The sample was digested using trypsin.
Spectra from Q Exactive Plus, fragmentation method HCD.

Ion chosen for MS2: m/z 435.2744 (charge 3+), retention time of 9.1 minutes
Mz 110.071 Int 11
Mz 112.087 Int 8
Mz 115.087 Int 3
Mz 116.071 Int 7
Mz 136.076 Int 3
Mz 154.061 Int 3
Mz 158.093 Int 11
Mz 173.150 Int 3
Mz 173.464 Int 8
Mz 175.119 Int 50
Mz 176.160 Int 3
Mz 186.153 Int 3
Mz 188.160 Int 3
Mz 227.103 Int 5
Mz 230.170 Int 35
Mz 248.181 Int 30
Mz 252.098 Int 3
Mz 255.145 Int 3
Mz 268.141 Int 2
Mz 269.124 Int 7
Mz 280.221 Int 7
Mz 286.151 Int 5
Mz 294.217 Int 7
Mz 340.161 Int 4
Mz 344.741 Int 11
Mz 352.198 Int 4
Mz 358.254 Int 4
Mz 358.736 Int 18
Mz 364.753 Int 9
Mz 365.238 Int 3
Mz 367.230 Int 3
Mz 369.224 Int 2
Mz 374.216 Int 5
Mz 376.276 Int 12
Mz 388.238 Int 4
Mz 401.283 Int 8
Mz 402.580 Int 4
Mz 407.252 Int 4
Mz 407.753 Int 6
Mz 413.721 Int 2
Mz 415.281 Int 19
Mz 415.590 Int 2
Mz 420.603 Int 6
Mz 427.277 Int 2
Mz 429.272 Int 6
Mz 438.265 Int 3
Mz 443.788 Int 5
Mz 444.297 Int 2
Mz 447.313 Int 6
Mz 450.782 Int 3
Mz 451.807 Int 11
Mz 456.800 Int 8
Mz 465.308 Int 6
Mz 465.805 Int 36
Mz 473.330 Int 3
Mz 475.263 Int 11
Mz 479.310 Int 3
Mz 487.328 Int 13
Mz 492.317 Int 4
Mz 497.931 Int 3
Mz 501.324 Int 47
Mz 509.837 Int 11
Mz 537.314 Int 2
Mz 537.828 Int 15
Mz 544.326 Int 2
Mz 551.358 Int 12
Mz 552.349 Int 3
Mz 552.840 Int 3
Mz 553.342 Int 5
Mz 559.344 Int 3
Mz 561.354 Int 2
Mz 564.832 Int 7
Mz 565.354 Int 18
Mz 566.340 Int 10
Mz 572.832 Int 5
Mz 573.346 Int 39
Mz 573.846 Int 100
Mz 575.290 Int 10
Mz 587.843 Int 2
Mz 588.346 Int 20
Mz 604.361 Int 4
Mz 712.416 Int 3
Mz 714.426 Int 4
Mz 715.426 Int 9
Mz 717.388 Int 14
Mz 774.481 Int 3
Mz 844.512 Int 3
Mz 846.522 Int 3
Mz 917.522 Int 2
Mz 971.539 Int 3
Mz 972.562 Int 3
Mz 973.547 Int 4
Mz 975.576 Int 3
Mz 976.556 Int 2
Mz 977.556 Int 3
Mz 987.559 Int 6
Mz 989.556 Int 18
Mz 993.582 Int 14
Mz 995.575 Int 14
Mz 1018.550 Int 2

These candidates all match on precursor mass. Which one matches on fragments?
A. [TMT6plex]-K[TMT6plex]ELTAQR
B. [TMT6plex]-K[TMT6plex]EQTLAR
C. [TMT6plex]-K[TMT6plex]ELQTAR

Option A: [TMT6plex]-K[TMT6plex]ELTAQR.

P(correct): 99%
Annotated peaks: {"175.12": "y1", "501.32": "b5 2+", "465.81": "b4 2+", "230.17": "whole tag", "588.35": "y5", "415.28": "b3 2+", "358.74": "b2 2+", "565.35": "b6 2+", "717.39": "y6", "475.26": "y4", "158.09": "y1-NH3", "456.80": "b4-H2O 2+", "112.09": "imm. R-NH3", "294.22": "b1 2+", "429.27": "parent-H2O 3+", "286.15": "y2-NH3", "374.22": "y3", "492.32": "b5-H2O 2+"}